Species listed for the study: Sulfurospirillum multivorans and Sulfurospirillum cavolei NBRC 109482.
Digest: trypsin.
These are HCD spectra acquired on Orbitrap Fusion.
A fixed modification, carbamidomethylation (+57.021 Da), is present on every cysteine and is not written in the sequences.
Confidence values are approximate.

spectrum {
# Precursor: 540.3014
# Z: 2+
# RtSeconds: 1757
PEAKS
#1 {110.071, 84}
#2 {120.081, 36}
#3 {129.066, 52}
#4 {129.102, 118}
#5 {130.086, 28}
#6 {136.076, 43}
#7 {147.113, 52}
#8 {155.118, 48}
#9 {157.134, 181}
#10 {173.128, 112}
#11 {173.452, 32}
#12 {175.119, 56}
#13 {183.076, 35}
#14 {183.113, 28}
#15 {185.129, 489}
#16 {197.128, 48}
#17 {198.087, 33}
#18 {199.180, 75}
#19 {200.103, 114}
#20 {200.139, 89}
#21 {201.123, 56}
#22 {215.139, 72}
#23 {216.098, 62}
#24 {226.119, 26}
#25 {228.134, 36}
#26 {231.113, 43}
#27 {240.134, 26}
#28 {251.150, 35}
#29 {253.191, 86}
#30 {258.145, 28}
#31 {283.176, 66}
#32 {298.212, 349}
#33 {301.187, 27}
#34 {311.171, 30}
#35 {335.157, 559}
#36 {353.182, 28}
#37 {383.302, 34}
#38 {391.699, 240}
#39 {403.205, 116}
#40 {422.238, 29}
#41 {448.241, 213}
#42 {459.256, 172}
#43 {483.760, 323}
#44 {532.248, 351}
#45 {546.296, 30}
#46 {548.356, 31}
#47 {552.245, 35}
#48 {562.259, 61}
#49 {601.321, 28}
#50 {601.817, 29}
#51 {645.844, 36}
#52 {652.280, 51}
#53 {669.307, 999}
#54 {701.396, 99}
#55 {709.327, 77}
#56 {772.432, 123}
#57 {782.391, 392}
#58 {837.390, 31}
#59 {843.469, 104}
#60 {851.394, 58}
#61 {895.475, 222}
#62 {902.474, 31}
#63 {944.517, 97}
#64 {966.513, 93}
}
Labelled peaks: 175.119 y1 +R, 403.205 y3 +NN, 532.248 y4 +E, 669.307 y5 +H, 335.157 y5^2, 782.391 y6 +I, 391.699 y6^2, 895.475 y7 +L, 448.241 y7^2, 966.513 y8 +A, 483.760 y8^2, 185.129 b2 +IA, 298.212 b3 +L, 548.356 b5 +IH, 652.280 y5-NH3, 157.134 a2, 251.150 IH internal, 110.071 Imm-H
Sequences that fit: {"IALIHENNR": "99%"}
PTMs: none | Molecular formula: C46H78N16O14 | Calculated monoisotopic mass: 1078.5883 Da | Precursor error: -0.1 ppm | Share of listed intensity explained: 65% | Source protein: Fumarate reductase flavoprotein subunit (frdA, A0AA86AJI6) | Position in protein: 182-190 | Taxon: Sulfurospirillum multivorans | Measured neutral mass: 1078.588 Da | Stretches of unproven order: none